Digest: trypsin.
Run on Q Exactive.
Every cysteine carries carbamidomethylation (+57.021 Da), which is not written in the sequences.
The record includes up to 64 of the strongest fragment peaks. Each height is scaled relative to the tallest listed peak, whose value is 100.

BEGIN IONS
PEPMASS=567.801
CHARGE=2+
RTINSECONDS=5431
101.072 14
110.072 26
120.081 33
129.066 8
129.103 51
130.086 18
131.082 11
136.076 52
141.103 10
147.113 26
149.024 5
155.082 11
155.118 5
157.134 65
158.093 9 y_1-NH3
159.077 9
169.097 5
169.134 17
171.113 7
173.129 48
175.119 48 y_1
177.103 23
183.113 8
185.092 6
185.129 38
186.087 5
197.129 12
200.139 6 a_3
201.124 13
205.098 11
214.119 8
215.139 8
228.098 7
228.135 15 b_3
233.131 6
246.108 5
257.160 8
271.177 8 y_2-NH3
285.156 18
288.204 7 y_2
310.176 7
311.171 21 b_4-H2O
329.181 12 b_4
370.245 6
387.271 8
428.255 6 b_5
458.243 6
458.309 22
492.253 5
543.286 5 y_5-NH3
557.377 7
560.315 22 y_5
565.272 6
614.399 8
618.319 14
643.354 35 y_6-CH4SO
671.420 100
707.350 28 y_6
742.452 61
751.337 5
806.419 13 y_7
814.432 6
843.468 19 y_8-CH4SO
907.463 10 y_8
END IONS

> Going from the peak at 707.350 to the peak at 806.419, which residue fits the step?
Subtraction gives 99.069, which matches the residue mass of valine (V) (99.068).

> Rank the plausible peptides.
GGLTVM[+15.9949]TNGIR (almost certain, 99%)

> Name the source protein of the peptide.
30S ribosomal protein S1 (rpsA, A0ABR4RBB5), residues 128 to 138.

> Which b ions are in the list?
b3, b4 and b5.

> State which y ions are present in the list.
y1, y2, y5, y6, y7 and y8.

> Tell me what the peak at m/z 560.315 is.
That peak, m/z 560.315, is y_5: the last 5 residues (TNGIR), charge 1+.